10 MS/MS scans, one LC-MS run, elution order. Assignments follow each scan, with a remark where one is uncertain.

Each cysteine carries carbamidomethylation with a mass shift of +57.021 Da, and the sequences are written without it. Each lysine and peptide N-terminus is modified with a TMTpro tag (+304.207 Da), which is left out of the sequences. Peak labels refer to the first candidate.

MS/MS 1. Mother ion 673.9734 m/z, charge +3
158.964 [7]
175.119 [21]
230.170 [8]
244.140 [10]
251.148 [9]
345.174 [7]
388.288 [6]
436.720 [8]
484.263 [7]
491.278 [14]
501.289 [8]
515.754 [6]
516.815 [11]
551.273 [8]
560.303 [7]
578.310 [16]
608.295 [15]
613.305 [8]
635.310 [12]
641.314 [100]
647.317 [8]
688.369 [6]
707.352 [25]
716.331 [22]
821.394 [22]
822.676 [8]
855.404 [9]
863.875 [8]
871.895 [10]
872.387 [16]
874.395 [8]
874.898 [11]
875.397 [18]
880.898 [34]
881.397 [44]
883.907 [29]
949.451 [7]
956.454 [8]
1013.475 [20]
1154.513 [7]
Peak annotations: y1 +R = 175.119 | b2 +GE = 491.278 | b3 +S = 578.310 | b4 +E = 707.352 | b5 +N = 821.394 | b7 +AG = 949.451 | y2-H3PO4 = 244.140 | y4-H3PO4 = 501.289 | y4-H3PO4(2+) = 251.148 | y7-H3PO4(2+) = 436.720 | y9-H3PO4(2+) = 515.754 | y10-H3PO4(2+) = 551.273 | y11-H3PO4(2+) = 608.295 | y13-H3PO4(2+) = 716.331 | b3-H2O = 560.303 | precursor-H3PO4(3+) = 641.314
Top hit: GESENAGTNQETRS[+79.9663]R
Estimated confidence: 90%
Other possibilities: GESENAGTNQET[+79.9663]RSR (prob. 5%)
The doubt is over which residue is modified.
Error: +0.2 ppm | Source protein: Serine/arginine-rich splicing factor 4 (SRSF4, Q08170)

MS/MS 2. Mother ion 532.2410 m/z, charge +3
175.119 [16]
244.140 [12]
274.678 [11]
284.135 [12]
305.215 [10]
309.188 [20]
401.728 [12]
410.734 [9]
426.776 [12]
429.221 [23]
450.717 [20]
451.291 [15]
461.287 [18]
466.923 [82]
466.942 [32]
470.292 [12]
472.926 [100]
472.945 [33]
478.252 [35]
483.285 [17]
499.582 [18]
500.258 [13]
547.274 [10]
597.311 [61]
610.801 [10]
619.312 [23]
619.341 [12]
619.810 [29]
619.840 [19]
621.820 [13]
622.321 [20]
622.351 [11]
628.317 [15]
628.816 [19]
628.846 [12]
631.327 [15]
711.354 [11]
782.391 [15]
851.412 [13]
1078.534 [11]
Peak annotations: y1 +R = 175.119 | b2(2+) +SR = 274.678 | b5(2+) +S[+79.9663]AN = 450.717 | y2-H3PO4 = 244.140 | y5-H3PO4 = 429.221 | y6-H3PO4 = 500.258 | y7-H3PO4 = 597.311 | y8-H3PO4 = 711.354 | y9-H3PO4 = 782.391 | b3-H3PO4(2+) = 309.188 | b5-H3PO4(2+) = 401.728 | precursor-H3PO4(3+) = 499.582 | intact tag = 305.215
Top hit: SRS[+79.9663]ANPAGAGS[+79.9663]R
Estimated confidence: 90%
Other possibilities: S[+79.9663]RSANPAGAGS[+79.9663]R (prob. 10%)
The doubt is over which residue is modified.
Error: +1.6 ppm | Source protein: CLIP-associating protein 1 (CLASP1, Q7Z460)

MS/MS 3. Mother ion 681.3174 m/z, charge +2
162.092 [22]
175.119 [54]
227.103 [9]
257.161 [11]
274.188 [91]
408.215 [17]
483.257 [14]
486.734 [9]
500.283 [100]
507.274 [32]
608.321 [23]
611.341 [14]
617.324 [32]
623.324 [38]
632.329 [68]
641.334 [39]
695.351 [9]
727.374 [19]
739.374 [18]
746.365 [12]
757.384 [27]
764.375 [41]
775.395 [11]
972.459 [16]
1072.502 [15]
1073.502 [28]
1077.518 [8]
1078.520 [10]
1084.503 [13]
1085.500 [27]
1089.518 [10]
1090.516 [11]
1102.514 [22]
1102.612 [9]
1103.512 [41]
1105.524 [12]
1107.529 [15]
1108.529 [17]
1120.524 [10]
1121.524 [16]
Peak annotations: y1 +R = 175.119 | y2 +V = 274.188 | y4 +PE = 500.283 | b2 +SD = 507.274 | b3 +T = 608.321 | b4 +S = 695.351 | y2-NH3 = 257.161 | y4-NH3 = 483.257 | y7-H3PO4 = 757.384 | b5-H3PO4 = 764.375 | precursor-H3PO4(2+) = 632.329 | int. PE = 227.103
Top hit: SDTSS[+79.9663]PEVR
Estimated confidence: 98%
Error: +0.5 ppm | Source protein: Serine/arginine repetitive matrix protein 2 (SRRM2, Q9UQ35)

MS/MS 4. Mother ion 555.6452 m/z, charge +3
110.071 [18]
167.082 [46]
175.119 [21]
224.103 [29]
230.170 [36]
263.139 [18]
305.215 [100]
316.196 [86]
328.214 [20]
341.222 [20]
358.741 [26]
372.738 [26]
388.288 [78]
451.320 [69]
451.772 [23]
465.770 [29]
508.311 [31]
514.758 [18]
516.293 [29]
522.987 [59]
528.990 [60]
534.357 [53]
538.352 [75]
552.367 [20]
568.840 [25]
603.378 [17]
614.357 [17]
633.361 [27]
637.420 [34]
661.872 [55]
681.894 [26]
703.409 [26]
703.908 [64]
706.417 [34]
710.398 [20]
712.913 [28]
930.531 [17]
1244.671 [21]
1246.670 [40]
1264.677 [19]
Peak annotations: y1 +K = 451.320 | y2 +S = 538.352 | y3 +V = 637.420 | b6(2+) = 514.758 | b3-H3PO4(2+) = 316.196 | b4-H3PO4(2+) = 372.738 | b6-H3PO4 = 930.531 | b6-H3PO4(2+) = 465.770 | precursor-H3PO4(3+) = 522.987 | intact tag = 305.215
Top hit: RTS[+79.9663]LGEVSK
Estimated confidence: 80%
Other possibilities: RT[+79.9663]SLGEVSK (prob. 15%)
The doubt is over which residue is modified.
Source protein: Neurabin-1 (PPP1R9A, Q9ULJ8)

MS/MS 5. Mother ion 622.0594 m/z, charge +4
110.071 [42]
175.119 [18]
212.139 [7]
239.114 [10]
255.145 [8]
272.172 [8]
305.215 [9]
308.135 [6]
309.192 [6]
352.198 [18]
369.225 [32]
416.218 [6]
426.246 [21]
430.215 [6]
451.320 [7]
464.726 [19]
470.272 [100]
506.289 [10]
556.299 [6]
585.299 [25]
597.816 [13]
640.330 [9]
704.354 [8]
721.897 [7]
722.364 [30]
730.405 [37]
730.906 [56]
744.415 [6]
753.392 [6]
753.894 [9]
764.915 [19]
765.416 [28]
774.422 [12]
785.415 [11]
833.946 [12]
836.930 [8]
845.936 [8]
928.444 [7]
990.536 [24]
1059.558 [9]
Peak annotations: y1 +R = 175.119 | y2 +P = 272.172 | y3 +P = 369.225 | y4 +T = 470.272 | y5 +D = 585.299 | y7 +SI = 785.415 | y14(2+) = 730.405 | b3 +SGG = 506.289 | b5 +DT = 722.364 | b6(2+) +H = 430.215 | y2-NH3 = 255.145 | y3-NH3 = 352.198 | y14-NH3(2+) = 721.897 | y15-H3PO4(2+) = 764.915 | b5-H2O = 704.354 | b7-H3PO4 = 928.444 | b7-H3PO4(2+) = 464.726 | b13-H3PO4(2+) = 753.392 | int. TH = 239.114 | immonium H = 110.071 | intact tag = 305.215 | y14(2+)+i = 730.906 | b13-H3PO4(2+)+i = 753.894 | y15-H3PO4(2+)+i = 765.416
Top hit: SGGDTHS[+79.9663]PPRGLGPSIDTPPR
Estimated confidence: 99%
Error: +0.1 ppm | Source protein: SLIT-ROBO Rho GTPase-activating protein 3 (SRGAP3, O43295)

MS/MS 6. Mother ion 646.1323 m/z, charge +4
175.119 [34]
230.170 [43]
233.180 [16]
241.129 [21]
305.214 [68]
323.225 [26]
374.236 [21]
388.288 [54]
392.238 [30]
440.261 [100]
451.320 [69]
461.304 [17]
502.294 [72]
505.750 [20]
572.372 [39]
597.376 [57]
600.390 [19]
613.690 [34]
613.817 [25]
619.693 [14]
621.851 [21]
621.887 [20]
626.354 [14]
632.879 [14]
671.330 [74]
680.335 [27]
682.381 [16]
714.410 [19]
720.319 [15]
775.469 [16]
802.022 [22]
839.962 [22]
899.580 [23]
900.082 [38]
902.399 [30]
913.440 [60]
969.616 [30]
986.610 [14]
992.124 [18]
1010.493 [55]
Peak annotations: y1 +R = 175.119 | y4 +PPA = 440.261 | y6 +PK = 969.616 | y11(2+) = 899.580 | b2-H3PO4 = 502.294 | intact tag = 305.214 | y11(2+)+i = 900.082
Top hit: S[+79.9663]QPSPVTVKPKPPAR
Estimated confidence: 80%
Other possibilities: SQPS[+79.9663]PVTVKPKPPAR (prob. 10%)
The doubt is over which residue is modified.
Source protein: Tetratricopeptide repeat protein 28 (TTC28, Q96AY4)

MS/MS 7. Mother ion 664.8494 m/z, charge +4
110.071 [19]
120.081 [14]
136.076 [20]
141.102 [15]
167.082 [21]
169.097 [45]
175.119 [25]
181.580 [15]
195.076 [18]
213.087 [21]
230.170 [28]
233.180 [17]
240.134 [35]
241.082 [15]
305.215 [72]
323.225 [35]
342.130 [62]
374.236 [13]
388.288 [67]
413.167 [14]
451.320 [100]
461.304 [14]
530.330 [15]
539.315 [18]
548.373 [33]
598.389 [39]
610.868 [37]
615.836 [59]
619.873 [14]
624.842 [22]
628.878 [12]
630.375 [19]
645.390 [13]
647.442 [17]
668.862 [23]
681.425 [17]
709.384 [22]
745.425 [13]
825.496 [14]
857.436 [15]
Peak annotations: y1 +K = 451.320 | y2 +F = 598.389 | y3 +M[+15.9949] = 745.425 | b2 +YA = 539.315 | b6(2+) = 668.862 | y3-CH4SO = 681.425 | b4-H3PO4 = 709.384 | b6-H3PO4(2+) = 619.873 | immonium F = 120.081 | immonium Y = 136.076 | intact tag = 305.215
Top hit: YATS[+79.9663]PKPNNSYM[+15.9949]FK
Estimated confidence: 70%
Other possibilities: YAT[+79.9663]SPKPNNSYM[+15.9949]FK (prob. 15%); another sequence or form (prob. 15%)
The doubt is over which residue is modified.
Source protein: Protein FAM117B (FAM117B, Q6P1L5)

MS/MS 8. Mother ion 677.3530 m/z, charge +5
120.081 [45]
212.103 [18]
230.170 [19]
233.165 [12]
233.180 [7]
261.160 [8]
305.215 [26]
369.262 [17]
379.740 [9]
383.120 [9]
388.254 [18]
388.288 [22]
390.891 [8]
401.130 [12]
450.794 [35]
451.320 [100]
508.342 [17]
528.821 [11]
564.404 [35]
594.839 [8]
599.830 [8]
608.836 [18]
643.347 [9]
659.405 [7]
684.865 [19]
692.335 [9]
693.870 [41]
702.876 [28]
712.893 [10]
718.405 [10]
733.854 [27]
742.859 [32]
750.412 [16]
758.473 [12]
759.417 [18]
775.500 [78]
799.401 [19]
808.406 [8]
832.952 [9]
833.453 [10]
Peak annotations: y1 +K = 451.320 | y2 +L = 564.404 | y4 +PN = 775.500 | y4(2+) = 388.254 | b1(2+) +K = 369.262 | b2(2+) +Y = 450.794 | b8(2+) = 808.406 | y4-NH3 = 758.473 | y4-NH3(2+) = 379.740 | b4-H3PO4(2+) = 528.821 | b5-H3PO4(2+) = 608.836 | b6-H2O(2+) = 692.335 | b7-H3PO4(2+) = 702.876 | b7-H2O(2+) = 742.859 | b8-H3PO4(2+) = 759.417 | b8-H2O(2+) = 799.401 | b9-H3PO4(2+) = 832.952 | int. PN = 212.103 | int. IF-CO = 233.165 | int. IF = 261.160 | immonium F = 120.081 | intact tag = 305.215 | b9-H3PO4(2+)+i = 833.453
Top hit: KYSS[+79.9663]CSTIFLDDSTVSQPNLK
Estimated confidence: 60%
Other possibilities: KYS[+79.9663]SCSTIFLDDSTVSQPNLK (prob. 40%)
The doubt is over which residue is modified.
Source protein: Cyclin-Y (CCNY, Q8ND76)

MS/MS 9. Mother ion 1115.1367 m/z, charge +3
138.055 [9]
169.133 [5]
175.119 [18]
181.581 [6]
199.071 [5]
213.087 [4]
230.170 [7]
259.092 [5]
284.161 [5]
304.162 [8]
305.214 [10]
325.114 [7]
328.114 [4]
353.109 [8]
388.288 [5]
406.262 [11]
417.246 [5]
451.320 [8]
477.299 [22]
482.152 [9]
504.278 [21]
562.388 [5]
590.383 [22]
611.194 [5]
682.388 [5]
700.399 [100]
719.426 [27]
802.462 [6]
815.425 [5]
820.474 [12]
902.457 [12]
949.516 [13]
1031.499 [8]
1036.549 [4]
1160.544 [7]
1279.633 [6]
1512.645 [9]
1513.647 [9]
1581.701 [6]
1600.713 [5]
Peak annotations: y1 +R = 175.119 | y2 +E = 304.162 | y3 +L = 417.246 | y4 +S = 504.278 | y6 +PV = 700.399 | y7 +D = 815.425 | y8 +S = 902.457 | y9 +E = 1031.499 | y10 +E = 1160.544 | b1 +T = 406.262 | b2 +A = 477.299 | b3 +L = 590.383 | b4 +E = 719.426 | b5 +T = 820.474 | b6 +E = 949.516 | b7 +S = 1036.549 | b9 +QD = 1279.633 | y6-H2O = 682.388 | b5-H2O = 802.462 | a3 = 562.388 | int. DP = 213.087 | int. EE = 259.092 | int. PVS = 284.161 | intact tag = 305.214
Top hit: TALETESQDS[+79.9663]AEPS[+79.9663]GSEEESDPVSLER
Estimated confidence: 35%
Other possibilities: TALETESQDS[+79.9663]AEPSGS[+79.9663]EEESDPVSLER (prob. 35%); TALETESQDSAEPS[+79.9663]GS[+79.9663]EEESDPVSLER (prob. 30%)
The doubt is over which residue is modified.
Source protein: Nestin (NES, P48681)

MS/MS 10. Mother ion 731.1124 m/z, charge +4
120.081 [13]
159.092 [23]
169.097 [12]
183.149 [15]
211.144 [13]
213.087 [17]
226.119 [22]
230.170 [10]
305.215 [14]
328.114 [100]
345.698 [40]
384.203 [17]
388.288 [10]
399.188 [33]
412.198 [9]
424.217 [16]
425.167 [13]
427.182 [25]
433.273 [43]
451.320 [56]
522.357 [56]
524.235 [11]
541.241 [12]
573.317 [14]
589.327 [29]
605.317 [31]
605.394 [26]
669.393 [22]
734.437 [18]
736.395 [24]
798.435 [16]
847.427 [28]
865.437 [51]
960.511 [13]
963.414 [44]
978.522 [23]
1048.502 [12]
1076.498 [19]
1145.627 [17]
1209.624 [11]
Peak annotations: y1 +K = 451.320 | y2 +A = 522.357 | y3 +M[+15.9949] = 669.393 | y4 +E = 798.435 | y8 = 1209.624 | y8(2+) = 605.317 | b1 +Q = 433.273 | b5 = 963.414 | b6 +I = 1076.498 | y3-CH4SO = 605.394 | y4-CH4SO = 734.437 | y8-CH4SO = 1145.627 | y8-CH4SO(2+) = 573.317 | b3-H3PO4 = 589.327 | b4-H3PO4 = 736.395 | b5-H3PO4 = 865.437 | b6-H3PO4 = 978.522 | a6 = 1048.502 | int. PA = 169.097 | int. IP-CO = 183.149 | int. IP = 211.144 | int. PD = 213.087 | int. PAG = 226.119 | int. PDD = 328.114 | int. PAGW = 412.198 | int. PDDV = 427.182 | int. PDDVP = 524.235 | int. PAGWE = 541.241 | immonium F = 120.081 | immonium W = 159.092 | intact tag = 305.215
Top hit: QSS[+79.9663]FEIPDDVPLPAGWEM[+15.9949]AK
Estimated confidence: 55%
Other possibilities: QS[+79.9663]SFEIPDDVPLPAGWEM[+15.9949]AK (prob. 40%)
The doubt is over which residue is modified.
Source protein: Transcriptional coactivator YAP1 (YAP1, P46937)

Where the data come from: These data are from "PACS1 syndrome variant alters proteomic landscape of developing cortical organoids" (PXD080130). The analysed material came from Homo sapiens. Sample details: material: cortical organoids. Digestion was done with trypsin. Fragmentation was carried out by HCD, with Orbitrap Fusion Lumos as the instrument.